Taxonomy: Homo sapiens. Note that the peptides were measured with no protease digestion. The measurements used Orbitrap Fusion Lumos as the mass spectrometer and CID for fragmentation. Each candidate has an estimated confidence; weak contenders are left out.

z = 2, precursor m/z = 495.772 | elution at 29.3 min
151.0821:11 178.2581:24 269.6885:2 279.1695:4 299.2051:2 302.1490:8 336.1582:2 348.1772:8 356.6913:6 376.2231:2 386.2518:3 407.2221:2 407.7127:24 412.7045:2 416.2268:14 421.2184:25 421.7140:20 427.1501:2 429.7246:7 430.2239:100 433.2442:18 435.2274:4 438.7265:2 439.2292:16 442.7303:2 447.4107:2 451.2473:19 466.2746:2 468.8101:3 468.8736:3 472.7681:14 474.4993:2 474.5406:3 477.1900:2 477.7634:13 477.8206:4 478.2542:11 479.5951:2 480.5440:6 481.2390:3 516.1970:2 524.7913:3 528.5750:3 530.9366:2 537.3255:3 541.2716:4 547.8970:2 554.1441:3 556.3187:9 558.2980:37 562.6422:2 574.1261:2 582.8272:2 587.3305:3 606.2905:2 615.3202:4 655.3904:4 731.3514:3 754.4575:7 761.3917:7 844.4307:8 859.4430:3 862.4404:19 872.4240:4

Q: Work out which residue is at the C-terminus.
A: L/I (leucine or isoleucine).

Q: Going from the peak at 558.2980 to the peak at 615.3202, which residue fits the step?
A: That is a gap of 57.0222, so it matches glycine (G) (residue mass 57.0215).

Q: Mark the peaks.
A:
| m/z | ion |
|---|---|
| 279.17 | y_2 +FL |
| 376.22 | y_3 +P |
| 433.24 | y_4 +G |
| 761.39 | y_7 +RGD |
| 862.44 | y_8 +T |
| 386.25 | b_3 +KTR |
| 558.30 | b_5 +GD |
| 615.32 | b_6 +G |
| 356.69 | b_7^2 +P |
| 859.44 | b_8 +F |
| 430.22 | b_8^2 |
| 844.43 | y_8-18 |
| 541.27 | b_5-17 |
| 348.18 | b_7-17^2 |
| 421.22 | b_8-18^2 |
| 421.71 | b_8-17^2 |
| 302.15 | internal GPF |

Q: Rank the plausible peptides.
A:
1. KTRGDGPFL - 99%

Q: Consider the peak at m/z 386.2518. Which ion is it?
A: The ion observed at m/z 386.2518 is b_3. It represents the first 3 residues (KTR), charge 1+.